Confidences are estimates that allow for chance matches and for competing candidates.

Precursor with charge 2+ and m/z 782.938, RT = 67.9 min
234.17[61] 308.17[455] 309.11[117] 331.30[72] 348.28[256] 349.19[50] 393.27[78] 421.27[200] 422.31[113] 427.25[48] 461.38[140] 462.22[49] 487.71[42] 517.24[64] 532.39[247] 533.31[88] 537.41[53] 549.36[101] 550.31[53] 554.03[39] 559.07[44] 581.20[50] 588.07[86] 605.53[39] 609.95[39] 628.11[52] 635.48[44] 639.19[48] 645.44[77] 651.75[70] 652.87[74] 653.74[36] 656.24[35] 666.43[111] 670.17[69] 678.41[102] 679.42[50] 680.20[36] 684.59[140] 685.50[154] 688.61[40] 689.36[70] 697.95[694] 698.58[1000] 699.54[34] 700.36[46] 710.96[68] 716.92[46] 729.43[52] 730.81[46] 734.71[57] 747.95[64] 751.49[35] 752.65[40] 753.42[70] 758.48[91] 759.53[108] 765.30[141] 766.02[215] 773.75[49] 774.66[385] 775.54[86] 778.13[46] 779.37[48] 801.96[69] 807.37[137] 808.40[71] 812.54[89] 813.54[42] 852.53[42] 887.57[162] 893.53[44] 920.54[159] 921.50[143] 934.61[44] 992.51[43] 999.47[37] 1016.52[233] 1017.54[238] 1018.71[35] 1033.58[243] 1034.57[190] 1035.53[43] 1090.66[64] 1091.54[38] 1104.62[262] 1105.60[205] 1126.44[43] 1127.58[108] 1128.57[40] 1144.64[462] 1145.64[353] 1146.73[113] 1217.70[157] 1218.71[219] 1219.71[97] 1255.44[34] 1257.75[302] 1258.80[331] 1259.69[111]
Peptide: AVHLQEELIAINSK, 99%
Molecular formula: C69H117N19O22
Calculated mass: 1563.8621 Da
Intensity explained: 47%
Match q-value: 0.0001
From protein: Centriole and centriolar satellite protein OFD1 (OFD1, O75665)
Taxon: Homo sapiens
Measured neutral mass: 1563.861 Da
Annotation:
234.17 → y2 +SK
348.28 → y3 +N
461.38 → y4 +I
645.44 → y6 +IA
758.48 → y7 +L
887.57 → y8 +E
1144.64 → y10 +QE
1257.75 → y11 +L
697.95 → y12 2+ +H
308.17 → b3 +AVH
421.27 → b4 +L
549.36 → b5 +Q
678.41 → b6 +E
807.37 → b7 +E
920.54 → b8 +L
1033.58 → b9 +I
1104.62 → b10 +A
1217.70 → b11 +I
666.43 → b12 2+ +N
1127.58 → y10-NH3
393.27 → a4
532.39 → y5 or b5-NH3
1016.52 → y9 or b9-NH3
462.22 → y4 iso1
679.42 → b6 iso1
808.40 → b7 iso1
1034.57 → b9 iso1
1105.60 → b10 iso1
1128.57 → y10-NH3 iso1
1145.64 → y10 iso1

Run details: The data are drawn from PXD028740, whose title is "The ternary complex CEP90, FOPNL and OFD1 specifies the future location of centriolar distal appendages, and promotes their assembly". Species sampled: Homo sapiens. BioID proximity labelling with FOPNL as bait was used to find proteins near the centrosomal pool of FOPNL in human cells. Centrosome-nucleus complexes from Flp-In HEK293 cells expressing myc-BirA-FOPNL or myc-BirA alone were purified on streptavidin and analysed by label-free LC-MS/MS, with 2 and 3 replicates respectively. The protease here was trypsin. The fragmentation method was CID, and the measurements were made on Orbitrap Fusion. Low-resolution MS/MS; allow 0.5 m/z on fragment masses.